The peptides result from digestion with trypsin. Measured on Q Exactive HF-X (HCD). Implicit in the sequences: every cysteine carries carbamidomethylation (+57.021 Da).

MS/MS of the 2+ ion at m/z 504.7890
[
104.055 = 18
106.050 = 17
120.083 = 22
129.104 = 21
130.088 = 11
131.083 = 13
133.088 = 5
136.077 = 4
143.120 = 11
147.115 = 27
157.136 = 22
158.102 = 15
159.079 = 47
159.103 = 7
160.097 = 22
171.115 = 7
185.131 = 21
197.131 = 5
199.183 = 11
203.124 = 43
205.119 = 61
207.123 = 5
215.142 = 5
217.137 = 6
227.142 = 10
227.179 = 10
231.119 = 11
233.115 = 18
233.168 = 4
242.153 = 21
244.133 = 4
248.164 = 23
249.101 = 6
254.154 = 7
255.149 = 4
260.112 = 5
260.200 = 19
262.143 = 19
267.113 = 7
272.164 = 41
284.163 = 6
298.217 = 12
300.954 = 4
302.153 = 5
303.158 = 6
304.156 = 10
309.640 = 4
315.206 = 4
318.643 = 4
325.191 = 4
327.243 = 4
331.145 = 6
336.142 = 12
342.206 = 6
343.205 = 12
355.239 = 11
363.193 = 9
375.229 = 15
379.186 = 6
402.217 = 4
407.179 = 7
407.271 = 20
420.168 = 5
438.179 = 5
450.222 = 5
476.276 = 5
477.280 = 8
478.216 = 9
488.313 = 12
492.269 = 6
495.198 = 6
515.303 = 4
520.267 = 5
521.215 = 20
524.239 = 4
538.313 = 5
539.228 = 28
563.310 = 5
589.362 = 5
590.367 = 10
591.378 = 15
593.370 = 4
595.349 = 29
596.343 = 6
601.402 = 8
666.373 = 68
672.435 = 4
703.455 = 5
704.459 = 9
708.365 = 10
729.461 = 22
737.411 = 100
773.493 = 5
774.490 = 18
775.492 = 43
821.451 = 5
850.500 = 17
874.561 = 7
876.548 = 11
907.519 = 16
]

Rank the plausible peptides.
{"TGLAAGMFLK": 0.98}

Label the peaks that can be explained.
147.115: y1; 260.200: y2; 407.271: y3; 538.313: y4; 666.373: y6; 737.411: y7; 850.500: y8; 907.519: y9; 159.079: b2; 272.164: b3; 343.205: b4; 129.104: y1-H2O; 130.088: y1-NH3; 254.154: b3-H2O; 325.191: b4-H2O; 131.083: a2; 315.206: a4; 242.153: int. GLA; 260.112: int. AGM; 336.142: int. GMF; 407.179: int. AGMF; 104.055: M immonium; 120.083: F immonium

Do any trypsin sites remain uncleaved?
It has none.

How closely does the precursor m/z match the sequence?
Calculation gives m/z 504.7810, hence an error of +15.9 ppm.

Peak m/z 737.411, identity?
The ion y7 accounts for m/z 737.411: the last 7 residues (AAGMFLK), charge 1+.